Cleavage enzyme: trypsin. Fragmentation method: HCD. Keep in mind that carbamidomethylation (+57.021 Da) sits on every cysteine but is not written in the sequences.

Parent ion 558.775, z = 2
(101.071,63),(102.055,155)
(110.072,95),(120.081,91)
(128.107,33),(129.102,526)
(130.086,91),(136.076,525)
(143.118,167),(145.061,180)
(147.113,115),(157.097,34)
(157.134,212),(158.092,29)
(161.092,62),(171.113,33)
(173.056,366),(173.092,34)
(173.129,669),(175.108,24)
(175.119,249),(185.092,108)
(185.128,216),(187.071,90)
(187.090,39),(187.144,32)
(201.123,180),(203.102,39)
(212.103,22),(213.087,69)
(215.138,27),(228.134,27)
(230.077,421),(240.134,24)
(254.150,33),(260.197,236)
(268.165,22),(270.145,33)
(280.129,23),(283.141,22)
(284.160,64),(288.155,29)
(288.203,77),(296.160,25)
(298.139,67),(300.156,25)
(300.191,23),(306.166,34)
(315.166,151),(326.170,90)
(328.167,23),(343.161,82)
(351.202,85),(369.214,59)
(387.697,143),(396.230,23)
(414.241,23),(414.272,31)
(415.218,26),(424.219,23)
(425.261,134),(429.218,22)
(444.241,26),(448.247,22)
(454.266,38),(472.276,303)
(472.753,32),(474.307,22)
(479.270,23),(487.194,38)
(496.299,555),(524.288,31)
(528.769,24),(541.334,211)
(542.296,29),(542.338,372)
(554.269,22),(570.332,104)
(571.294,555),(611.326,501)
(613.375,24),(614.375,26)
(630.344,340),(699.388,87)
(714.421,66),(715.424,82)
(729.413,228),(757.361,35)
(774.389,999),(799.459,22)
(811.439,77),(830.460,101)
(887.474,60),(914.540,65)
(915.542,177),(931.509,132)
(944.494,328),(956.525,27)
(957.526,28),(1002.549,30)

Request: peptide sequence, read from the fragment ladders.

Neutral precursor mass: 1115.535 Da, from m/z 558.775 at charge 2+.

y series (read from the C-terminus; start 19.018, water plus a proton):
y1 175.119: +156.101 = R
y2 288.203: +113.084 = L/I
y3 425.261: +137.058 = H
y4 496.299: +71.038 = A
y5 611.326: +115.027 = D
y6 774.389: +163.063 = Y
y7 887.474: +113.085 = L/I
y8 944.494: +57.020 = G
MH+ exceeds the last y ion by 172.05, corresponding to possibly D + G (order not shown)

b series (read from the N-terminus; start 1.007, a proton):
b(n) 173.056: +172.049 = possibly D + G (order not shown)
b(n) 230.077: +57.021 = G
b(n) 343.161: +113.084 = L/I

These singly charged ions give only part of the sequence: [172.049]GLYDAHLR. L stands for leucine or isoleucine, which have the same mass.

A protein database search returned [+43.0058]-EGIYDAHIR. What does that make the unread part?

The gap of 172.049 is [+43.0058]-E, calculated 172.048.
Total: 1115.536 Da calculated, 1115.535 Da from the precursor.

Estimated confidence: 90%
Labelled peaks: y6 at 774.389 | y4 at 496.299 | immonium Y at 136.076 | y5 at 611.326 | b2 at 230.077 | b1 at 173.056 | y8 at 944.494 | y1 at 175.119 | a1 at 145.061 | internal-GI-CO at 143.118 | immonium E at 102.055 | a3 at 315.166 | y6^2 at 387.697 | y3 at 425.261 | immonium H at 110.072 | internal-DA at 187.071 | b3 at 343.161 | y2 at 288.203 | y7 at 887.474 | internal-YDAH at 487.194 | y6-NH3 at 757.361 | y5^2 at 306.166 | internal-GI at 171.113 | y8^2 at 472.753 | y1-NH3 at 158.092 | y7^2 at 444.241 | y4-NH3 at 479.270